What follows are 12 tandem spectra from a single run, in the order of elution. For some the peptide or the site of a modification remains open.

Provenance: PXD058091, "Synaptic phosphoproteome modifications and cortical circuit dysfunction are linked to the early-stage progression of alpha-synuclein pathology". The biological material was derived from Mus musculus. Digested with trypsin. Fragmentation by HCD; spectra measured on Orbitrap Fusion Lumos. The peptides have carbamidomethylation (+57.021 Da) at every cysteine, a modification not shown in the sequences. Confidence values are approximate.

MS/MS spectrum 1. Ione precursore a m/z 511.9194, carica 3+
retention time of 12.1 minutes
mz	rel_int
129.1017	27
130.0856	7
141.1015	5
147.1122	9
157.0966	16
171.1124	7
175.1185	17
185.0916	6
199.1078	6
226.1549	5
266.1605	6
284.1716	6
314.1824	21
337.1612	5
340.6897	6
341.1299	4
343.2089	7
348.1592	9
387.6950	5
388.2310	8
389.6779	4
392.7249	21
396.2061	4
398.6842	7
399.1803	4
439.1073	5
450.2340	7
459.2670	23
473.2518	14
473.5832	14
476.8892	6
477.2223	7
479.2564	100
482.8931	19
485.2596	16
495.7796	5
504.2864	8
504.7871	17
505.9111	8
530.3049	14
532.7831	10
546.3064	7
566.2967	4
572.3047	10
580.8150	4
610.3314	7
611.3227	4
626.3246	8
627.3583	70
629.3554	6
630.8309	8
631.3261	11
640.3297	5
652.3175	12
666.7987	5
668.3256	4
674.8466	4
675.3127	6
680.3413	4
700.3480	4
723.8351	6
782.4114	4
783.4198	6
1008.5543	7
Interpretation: TPTKSS[+79.9663]PQPAAAAAR
Estimated confidence: 0.75
Alternative assignments: TPTKS[+79.9663]SPQPAAAAAR 0.10
From protein: RIKEN cDNA B630019K06 gene (B630019K06Rik, Q7TNS5)
Protein positions: 37-51
Species: Mus musculus
Explained peaks for the leading candidate:
175.1185 → y1
388.2310 → y4
459.2670 → y5
530.3049 → y6
627.3583 → y7
314.1824 → y7²⁺
668.3256 → y13²⁺
199.1078 → b2
610.3314 → y7-NH3
631.3261 → b14-H3PO4²⁺
171.1124 → a2
479.2564 → parent-H3PO4³⁺
505.9111 → parent-H2O³⁺

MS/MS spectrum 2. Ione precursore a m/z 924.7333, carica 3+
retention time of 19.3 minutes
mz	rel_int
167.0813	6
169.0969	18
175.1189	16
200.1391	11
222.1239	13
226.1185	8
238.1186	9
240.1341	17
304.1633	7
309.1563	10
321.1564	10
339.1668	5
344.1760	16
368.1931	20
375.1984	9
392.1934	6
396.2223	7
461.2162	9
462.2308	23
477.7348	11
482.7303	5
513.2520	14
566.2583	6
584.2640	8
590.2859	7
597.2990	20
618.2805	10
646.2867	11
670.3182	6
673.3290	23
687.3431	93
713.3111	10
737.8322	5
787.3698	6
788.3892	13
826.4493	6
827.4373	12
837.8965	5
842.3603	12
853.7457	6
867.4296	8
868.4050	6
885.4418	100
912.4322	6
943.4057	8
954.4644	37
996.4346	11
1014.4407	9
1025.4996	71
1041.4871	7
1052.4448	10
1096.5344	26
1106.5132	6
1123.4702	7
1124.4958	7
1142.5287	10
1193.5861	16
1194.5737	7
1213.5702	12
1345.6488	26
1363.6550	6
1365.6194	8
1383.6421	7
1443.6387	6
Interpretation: AKPAAQSEEETATS[+79.9663]PAAS[+79.9663]PTPQSAER
Estimated confidence: 0.85
Alternative assignments: AKPAAQSEEETAT[+79.9663]SPAAS[+79.9663]PTPQSAER 0.10
Modifications: phosphorylation on S14 and phosphorylation on S18
Mass error: +3.3 ppm
From protein: Eukaryotic translation initiation factor 3 subunit B (Eif3b, Q8JZQ9)
Protein positions: 62-87
Species: Mus musculus
Explained peaks for the leading candidate:
175.1189 → y1
304.1633 → y2
375.1984 → y3
462.2308 → y4
590.2859 → y5
687.3431 → y6
344.1760 → y6²⁺
788.3892 → y7
885.4418 → y8
1052.4448 → y9
1123.4702 → y10
646.2867 → y12²⁺
200.1391 → b2
912.4322 → b9
1041.4871 → b10
1142.5287 → b11
1213.5702 → b12
670.3182 → y6-NH3
867.4296 → y8-H2O
868.4050 → y8-NH3
954.4644 → y9-H3PO4
477.7348 → y9-H3PO4²⁺
1025.4996 → y10-H3PO4
513.2520 → y10-H3PO4²⁺
1096.5344 → y11-H3PO4
1193.5861 → y12-H3PO4
597.2990 → y12-H3PO4²⁺
1383.6421 → b14-H3PO4
169.0969 → internal-PA
226.1185 → internal-PQ
240.1341 → internal-PAA
368.1931 → internal-PAAQ
584.2640 → internal-PAAQSE

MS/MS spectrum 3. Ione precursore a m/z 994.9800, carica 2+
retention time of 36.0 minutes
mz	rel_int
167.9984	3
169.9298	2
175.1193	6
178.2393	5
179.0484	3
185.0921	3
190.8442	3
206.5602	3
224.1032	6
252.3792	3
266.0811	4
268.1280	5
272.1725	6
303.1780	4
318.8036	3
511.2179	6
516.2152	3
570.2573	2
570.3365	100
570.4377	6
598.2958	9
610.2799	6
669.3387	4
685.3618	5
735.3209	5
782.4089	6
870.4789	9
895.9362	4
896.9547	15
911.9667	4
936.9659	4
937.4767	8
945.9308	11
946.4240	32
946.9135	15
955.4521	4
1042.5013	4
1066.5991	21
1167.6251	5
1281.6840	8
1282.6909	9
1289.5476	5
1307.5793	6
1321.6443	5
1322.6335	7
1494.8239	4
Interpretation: S[+79.9663]PTENVNTPVGKDPGLAGR
Estimated confidence: 0.60
Alternative assignments: SPT[+79.9663]ENVNTPVGKDPGLAGR 0.40
From protein: MAP kinase-activating death domain protein (Madd, Q80U28)
Protein positions: 1058-1076
Species: Mus musculus
Explained peaks for the leading candidate:
175.1193 → y1
303.1780 → y3
570.3365 → y6
685.3618 → y7
870.4789 → y9
1066.5991 → y11
1281.6840 → y13
268.1280 → b3-H3PO4
511.2179 → b5-H3PO4
610.2799 → b6-H3PO4
1321.6443 → b13-H3PO4
1282.6909 → y13 isotope

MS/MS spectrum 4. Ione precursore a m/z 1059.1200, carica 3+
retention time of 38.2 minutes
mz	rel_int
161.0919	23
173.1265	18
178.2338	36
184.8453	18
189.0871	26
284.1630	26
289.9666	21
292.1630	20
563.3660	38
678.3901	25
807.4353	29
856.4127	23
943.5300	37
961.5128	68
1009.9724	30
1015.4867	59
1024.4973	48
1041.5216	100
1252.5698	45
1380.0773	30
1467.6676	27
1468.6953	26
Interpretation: TSIGSS[+79.9663]SSEEYKQEDSQGSGEDEDFIRK
Estimated confidence: 0.15
Alternative assignments: TSIGSSS[+79.9663]SEEYKQEDSQGSGEDEDFIRK 0.15; TSIGSSSS[+79.9663]EEYKQEDSQGSGEDEDFIRK 0.15; TSIGS[+79.9663]SSSEEYKQEDSQGSGEDEDFIRK 0.10
Explained peaks for the leading candidate:
563.3660 → y4
678.3901 → y5
807.4353 → y6
1252.5698 → y11
1467.6676 → y13
189.0871 → b2
284.1630 → b3-H2O
161.0919 → a2

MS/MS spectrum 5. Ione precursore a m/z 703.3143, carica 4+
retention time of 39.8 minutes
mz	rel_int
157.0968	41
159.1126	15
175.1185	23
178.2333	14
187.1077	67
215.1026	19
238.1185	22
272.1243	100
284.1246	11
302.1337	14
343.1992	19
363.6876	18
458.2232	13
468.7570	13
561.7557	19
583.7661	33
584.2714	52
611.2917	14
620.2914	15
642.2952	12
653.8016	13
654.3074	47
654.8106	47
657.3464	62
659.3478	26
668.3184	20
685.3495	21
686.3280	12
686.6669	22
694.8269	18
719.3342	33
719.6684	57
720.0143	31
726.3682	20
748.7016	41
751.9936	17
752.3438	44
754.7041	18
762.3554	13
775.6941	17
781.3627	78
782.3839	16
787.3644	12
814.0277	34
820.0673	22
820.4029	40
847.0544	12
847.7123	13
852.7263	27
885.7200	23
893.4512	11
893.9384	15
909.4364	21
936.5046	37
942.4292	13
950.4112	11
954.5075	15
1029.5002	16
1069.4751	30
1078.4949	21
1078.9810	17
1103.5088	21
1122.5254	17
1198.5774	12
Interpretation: GVDVSVGSQHEDRKDS[+79.9663]PIS[+79.9663]PHFTR
Estimated confidence: 0.90
Modifications: phosphorylation on S16 and phosphorylation on S19
Mass error: +2.1 ppm
From protein: Lipopolysaccharide-responsive and beige-like anchor protein (Lrba, Q9ESE1)
Protein positions: 964-987
Species: Mus musculus
Explained peaks:
175.1185 → y1
657.3464 → y5
751.9936 → y18³⁺
814.0277 → y20³⁺
847.0544 → y21³⁺
157.0968 → b2
272.1243 → b3
458.2232 → b5
726.3682 → y6-H3PO4
363.6876 → y6-H3PO4²⁺
936.5046 → y8-H3PO4
468.7570 → y8-H3PO4²⁺
1103.5088 → y9-H3PO4
942.4292 → y15-H3PO4²⁺
1078.4949 → b11-NH3
284.1246 → internal-DVS-H2O
302.1337 → internal-DVS
343.1992 → internal-VSVG

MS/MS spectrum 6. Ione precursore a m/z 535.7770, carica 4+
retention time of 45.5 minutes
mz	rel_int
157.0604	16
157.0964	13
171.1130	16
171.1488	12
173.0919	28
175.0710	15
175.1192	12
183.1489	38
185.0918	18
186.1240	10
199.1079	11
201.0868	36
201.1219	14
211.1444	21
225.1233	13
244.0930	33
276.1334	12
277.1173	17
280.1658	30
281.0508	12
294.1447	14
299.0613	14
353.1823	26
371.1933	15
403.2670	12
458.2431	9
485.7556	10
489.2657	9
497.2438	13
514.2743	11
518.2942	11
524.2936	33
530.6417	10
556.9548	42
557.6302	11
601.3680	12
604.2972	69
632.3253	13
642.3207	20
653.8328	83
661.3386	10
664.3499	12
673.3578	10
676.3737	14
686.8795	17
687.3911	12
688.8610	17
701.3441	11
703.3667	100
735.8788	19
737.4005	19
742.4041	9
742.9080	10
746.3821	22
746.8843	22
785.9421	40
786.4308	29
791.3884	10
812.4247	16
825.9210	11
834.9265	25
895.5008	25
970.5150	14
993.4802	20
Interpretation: SSSPLPTVQLHPQS[+79.9663]PTAGKK
Estimated confidence: 0.90
Modifications: phosphorylation on S14
Mass error: +3.0 ppm
From protein: Protocadherin 7 (Pcdh7, A0A0A6YY83)
Protein positions: 998-1017
Species: Mus musculus
Explained peaks:
403.2670 → y4
601.3680 → y6
993.4802 → y9
497.2438 → y9²⁺
735.8788 → y13²⁺
834.9265 → y15²⁺
556.9548 → y15³⁺
175.0710 → b2
895.5008 → y9-H3PO4
785.9421 → y15-H3PO4²⁺
825.9210 → y15-H2O²⁺
157.0604 → b2-H2O
244.0930 → b3-H2O

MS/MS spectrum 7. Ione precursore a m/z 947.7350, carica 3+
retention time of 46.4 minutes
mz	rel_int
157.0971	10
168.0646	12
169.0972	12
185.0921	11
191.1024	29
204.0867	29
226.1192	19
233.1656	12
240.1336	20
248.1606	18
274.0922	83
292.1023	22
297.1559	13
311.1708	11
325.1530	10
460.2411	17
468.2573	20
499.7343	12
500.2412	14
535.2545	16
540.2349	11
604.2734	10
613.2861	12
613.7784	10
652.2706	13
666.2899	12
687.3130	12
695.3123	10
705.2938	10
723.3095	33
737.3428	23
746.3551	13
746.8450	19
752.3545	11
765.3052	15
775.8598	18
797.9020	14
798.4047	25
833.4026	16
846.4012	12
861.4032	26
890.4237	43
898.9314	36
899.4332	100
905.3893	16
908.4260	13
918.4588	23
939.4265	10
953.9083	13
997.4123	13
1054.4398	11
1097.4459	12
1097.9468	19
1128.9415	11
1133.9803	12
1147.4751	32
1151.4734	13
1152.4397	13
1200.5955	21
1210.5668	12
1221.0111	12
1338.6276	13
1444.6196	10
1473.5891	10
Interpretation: SPSGGEHAPSEDSGKDRDS[+79.9663]DEAVFLTA
Estimated confidence: 0.45
Alternative assignments: SPSGGEHAPSEDS[+79.9663]GKDRDSDEAVFLTA 0.35; SPSGGEHAPS[+79.9663]EDSGKDRDSDEAVFLTA 0.05
From protein: Phosphatidylinositol-3-phosphate phosphatase MTMR7 (Mtmr7, Q9Z2C9)
Protein positions: 634-660
Species: Mus musculus
Explained peaks for the leading candidate:
191.1024 → y2
1147.4751 → y10
185.0921 → b2
652.2706 → b7
723.3095 → b8
1151.4734 → b12
905.3893 → b18²⁺
705.2938 → b8-H2O
997.4123 → b20-H3PO4²⁺
1097.4459 → b22-H3PO4²⁺
157.0971 → a2
695.3123 → a8
1097.9468 → b22-H3PO4²⁺ isotope

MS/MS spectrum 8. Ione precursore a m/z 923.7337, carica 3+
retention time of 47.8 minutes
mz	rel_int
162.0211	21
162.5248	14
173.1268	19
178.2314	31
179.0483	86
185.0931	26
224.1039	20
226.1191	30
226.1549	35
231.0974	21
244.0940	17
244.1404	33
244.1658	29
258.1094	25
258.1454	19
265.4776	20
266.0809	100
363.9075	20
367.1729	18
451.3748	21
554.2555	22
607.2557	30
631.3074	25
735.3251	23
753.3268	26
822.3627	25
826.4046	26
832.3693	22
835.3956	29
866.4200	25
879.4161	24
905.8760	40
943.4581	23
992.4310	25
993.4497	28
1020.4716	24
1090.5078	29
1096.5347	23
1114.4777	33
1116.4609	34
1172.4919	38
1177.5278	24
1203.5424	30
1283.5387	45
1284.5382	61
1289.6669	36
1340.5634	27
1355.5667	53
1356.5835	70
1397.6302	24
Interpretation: SRT[+79.9663]LSQSSESGTLPSGPPGHTMEVSC
Estimated confidence: 0.40
Alternative assignments: SRTLS[+79.9663]QSSESGTLPSGPPGHTMEVSC 0.25; S[+79.9663]RTLSQSSESGTLPSGPPGHTMEVSC 0.10
Explained peaks for the leading candidate:
179.0483 → y1
266.0809 → y2
1114.4777 → y10
1355.5667 → y13
244.1404 → b2
753.3268 → b6
607.2557 → b5-H2O
735.3251 → b6-H2O
1203.5424 → b12-H3PO4
1283.5387 → b12-H2O
1284.5382 → b12-H2O isotope

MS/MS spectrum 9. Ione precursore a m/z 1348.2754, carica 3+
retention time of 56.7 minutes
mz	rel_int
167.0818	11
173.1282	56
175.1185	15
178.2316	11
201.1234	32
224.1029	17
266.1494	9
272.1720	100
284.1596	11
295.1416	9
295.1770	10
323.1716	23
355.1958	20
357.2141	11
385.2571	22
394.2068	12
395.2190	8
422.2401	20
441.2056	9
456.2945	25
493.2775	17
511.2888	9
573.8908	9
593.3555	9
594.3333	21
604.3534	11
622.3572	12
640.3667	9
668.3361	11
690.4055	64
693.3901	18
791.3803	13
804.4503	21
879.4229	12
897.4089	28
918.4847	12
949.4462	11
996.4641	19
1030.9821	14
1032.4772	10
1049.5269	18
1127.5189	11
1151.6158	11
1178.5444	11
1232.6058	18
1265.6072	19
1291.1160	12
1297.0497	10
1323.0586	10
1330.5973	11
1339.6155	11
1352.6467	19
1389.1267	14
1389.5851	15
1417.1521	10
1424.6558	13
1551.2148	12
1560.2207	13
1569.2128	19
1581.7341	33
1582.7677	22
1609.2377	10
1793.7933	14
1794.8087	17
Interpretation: TVVGPSVAPGNTAPS[+79.9663]PSSPTS[+79.9663]PTPDGTASSEMNNPHAIPR
Estimated confidence: 0.35
Alternative assignments: TVVGPSVAPGNTAPSPSS[+79.9663]PTS[+79.9663]PTPDGTASSEMNNPHAIPR 0.30; TVVGPSVAPGNTAPSPS[+79.9663]SPTS[+79.9663]PTPDGTASSEMNNPHAIPR 0.10; TVVGPSVAPGNTAPS[+79.9663]PSS[+79.9663]PTSPTPDGTASSEMNNPHAIPR 0.10
From protein: Protein numb homolog (Numb, Q9QZS3)
Protein positions: 224-263
Species: Mus musculus
Explained peaks for the leading candidate:
175.1185 → y1
272.1720 → y2
385.2571 → y3
456.2945 → y4
593.3555 → y5
690.4055 → y6
804.4503 → y7
918.4847 → y8
1049.5269 → y9
1265.6072 → y11
1352.6467 → y12
1581.7341 → y15
791.3803 → y15²⁺
1793.7933 → y17
897.4089 → y17²⁺
996.4641 → y19²⁺
201.1234 → b2
357.2141 → b4
640.3667 → b7
1151.6158 → b13
394.2068 → y7-NH3²⁺
1030.9821 → y20-H3PO4²⁺
1389.5851 → y26-NH3²⁺
1569.2128 → y31-H3PO4²⁺
1794.8087 → y36-H3PO4²⁺
622.3572 → b7-H2O
693.3901 → b8-H2O
173.1282 → a2
266.1494 → internal-PSV-H2O
284.1596 → internal-PSV
355.1958 → internal-PSVA

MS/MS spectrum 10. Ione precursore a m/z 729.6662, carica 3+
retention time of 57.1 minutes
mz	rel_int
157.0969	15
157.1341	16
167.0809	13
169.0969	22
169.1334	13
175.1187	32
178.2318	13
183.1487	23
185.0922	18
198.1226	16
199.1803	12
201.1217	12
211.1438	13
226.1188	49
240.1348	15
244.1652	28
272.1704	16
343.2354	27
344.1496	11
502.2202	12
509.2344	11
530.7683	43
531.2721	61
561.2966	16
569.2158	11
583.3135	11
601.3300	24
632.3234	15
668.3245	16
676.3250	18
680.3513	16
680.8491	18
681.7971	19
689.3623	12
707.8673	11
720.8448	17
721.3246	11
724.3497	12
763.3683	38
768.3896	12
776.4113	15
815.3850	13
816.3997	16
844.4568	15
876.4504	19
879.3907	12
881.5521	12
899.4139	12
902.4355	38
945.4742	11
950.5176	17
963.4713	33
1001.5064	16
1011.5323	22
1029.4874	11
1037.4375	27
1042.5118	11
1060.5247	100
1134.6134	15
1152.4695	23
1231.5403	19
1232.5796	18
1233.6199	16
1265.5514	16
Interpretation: QGTGS[+79.9663]LSESSIPSISDTSTPR
Estimated confidence: 0.40
Alternative assignments: QGTGSLS[+79.9663]ESSIPSISDTSTPR 0.20; QGT[+79.9663]GSLSESSIPSISDTSTPR 0.10; QGTGSLSES[+79.9663]SIPSISDTSTPR 0.10
From protein: Voltage-dependent R-type calcium channel subunit alpha-1E (Cacna1e, Q61290)
Protein positions: 2093-2113
Species: Mus musculus
Explained peaks for the leading candidate:
175.1187 → y1
272.1704 → y2
561.2966 → y5
676.3250 → y6
763.3683 → y7
876.4504 → y8
963.4713 → y9
1060.5247 → y10
530.7683 → y10²⁺
344.1496 → b4
945.4742 → y9-H2O
1042.5118 → y10-H2O
1029.4874 → b11-H3PO4

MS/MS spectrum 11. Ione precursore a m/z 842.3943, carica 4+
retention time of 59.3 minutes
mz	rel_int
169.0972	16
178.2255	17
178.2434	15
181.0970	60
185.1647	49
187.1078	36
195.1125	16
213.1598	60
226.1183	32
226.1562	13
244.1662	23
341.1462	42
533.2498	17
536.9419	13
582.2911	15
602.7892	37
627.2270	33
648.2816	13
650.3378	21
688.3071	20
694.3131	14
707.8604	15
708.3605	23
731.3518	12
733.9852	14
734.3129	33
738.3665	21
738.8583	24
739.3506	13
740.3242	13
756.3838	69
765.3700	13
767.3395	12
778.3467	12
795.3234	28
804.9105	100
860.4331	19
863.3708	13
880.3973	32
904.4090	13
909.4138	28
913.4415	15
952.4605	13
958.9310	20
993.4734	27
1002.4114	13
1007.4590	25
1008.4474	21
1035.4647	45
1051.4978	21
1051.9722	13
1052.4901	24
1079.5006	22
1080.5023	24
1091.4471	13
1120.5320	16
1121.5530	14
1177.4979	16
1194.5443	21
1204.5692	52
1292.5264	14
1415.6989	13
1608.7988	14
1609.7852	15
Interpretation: TS[+79.9663]PGEERGPWPQDLQPPPLPGHHKDEQEK
Estimated confidence: 0.75
Alternative assignments: T[+79.9663]SPGEERGPWPQDLQPPPLPGHHKDEQEK 0.15
From protein: Spectrin beta chain (Sptb, Q3UGX2)
Protein positions: 2113-2141
Species: Mus musculus
Explained peaks for the leading candidate:
533.2498 → y4
648.2816 → y5
913.4415 → y7
1204.5692 → y10
602.7892 → y10²⁺
707.8604 → y12²⁺
756.3838 → y13²⁺
1608.7988 → y14
804.9105 → y14²⁺
536.9419 → y14³⁺
860.4331 → y15-NH3²⁺
1079.5006 → b10-H3PO4
341.1462 → internal-PQD
582.2911 → internal-PQDLQ
708.3605 → y12²⁺ isotope
1080.5023 → b10-H3PO4 isotope

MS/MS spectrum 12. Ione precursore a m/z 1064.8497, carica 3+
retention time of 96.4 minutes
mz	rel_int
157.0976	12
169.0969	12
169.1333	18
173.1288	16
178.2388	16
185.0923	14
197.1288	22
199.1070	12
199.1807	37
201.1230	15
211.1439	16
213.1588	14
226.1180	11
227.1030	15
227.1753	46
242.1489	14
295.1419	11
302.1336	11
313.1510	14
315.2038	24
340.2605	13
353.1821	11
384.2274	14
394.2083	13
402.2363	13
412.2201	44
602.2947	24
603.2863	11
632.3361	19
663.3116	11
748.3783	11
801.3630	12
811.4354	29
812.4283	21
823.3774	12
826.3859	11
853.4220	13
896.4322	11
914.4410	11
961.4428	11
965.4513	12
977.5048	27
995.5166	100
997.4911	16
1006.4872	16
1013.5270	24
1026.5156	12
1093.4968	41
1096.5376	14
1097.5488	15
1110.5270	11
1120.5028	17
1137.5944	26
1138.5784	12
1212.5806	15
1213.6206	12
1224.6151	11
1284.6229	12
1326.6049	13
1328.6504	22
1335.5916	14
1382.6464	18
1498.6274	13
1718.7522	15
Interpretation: GASPVPESSLTADLLSVDAFAAPSPAS[+79.9663]TASPAK
Estimated confidence: 0.45
Alternative assignments: GASPVPESSLTADLLSVDAFAAPSPAST[+79.9663]ASPAK 0.25; GASPVPESSLTADLLSVDAFAAPSPASTAS[+79.9663]PAK 0.15
From protein: Clathrin coat assembly protein AP180 (Snap91, Q61548)
Protein positions: 598-630
Species: Mus musculus
Explained peaks for the leading candidate:
315.2038 → y3
402.2363 → y4
1093.4968 → y11
1382.6464 → y14
313.1510 → b4
412.2201 → b5
1026.5156 → b11
1097.5488 → b12
1212.5806 → b13
201.1230 → y2-NH3
384.2274 → y4-H2O
811.4354 → y9-H3PO4
995.5166 → y11-H3PO4
1137.5944 → y13-H3PO4
295.1419 → b4-H2O
394.2083 → b5-H2O
302.1336 → internal-SVD
353.1821 → internal-APSP